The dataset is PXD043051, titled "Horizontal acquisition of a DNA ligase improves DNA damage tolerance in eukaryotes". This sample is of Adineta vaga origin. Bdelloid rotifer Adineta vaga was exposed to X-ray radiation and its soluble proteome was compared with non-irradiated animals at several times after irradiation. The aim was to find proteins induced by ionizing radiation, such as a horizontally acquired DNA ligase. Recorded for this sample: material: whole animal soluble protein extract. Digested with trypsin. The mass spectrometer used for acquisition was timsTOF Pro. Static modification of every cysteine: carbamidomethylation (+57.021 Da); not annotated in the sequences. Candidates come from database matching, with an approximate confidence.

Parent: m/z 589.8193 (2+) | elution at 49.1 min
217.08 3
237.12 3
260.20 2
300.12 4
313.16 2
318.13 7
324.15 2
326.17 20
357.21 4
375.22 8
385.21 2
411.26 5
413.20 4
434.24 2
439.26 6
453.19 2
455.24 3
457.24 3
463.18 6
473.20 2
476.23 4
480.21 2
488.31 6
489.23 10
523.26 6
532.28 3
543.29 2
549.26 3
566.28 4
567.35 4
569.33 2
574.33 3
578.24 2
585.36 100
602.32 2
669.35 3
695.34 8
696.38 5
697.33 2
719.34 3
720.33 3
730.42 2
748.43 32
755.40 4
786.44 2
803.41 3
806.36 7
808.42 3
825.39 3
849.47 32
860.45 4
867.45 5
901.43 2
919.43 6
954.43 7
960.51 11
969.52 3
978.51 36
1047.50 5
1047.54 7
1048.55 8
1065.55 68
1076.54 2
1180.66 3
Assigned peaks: 260.20 = y2 +LK, 375.22 = y3 +D, 488.31 = y4 +L, 585.36 = y5 +P, 748.43 = y6 +Y, 849.47 = y7 +T, 978.51 = y8 +E, 1065.55 = y9 +S, 919.43 = b8, 357.21 = y3-H2O, 567.35 = y5-H2O, 730.42 = y6-H2O, 960.51 = y8-H2O, 1047.54 = y9-H2O, 413.20 = b4-H2O, 901.43 = b8-H2O, 217.08 = int. SE, 300.12 = int. SET-H2O, 318.13 = int. SET, 326.17 = int. PLD, 439.26 = int. PLDL, 489.23 = int. YPLD, 1048.55 = y9-H2O M+1
Leading candidate: ISETYPLDLK
Conf.: firm
Lower-ranked matches: none
Mods: none | Monoisotopic mass: 1177.6231 Da | Bond coverage: 8 of 9 | Protein match: T-complex protein 1 subunit epsilon (EDS130_LOCUS21470, A0A814R956) | Residues: 151-160 | Stretches of unproven order: L9-K10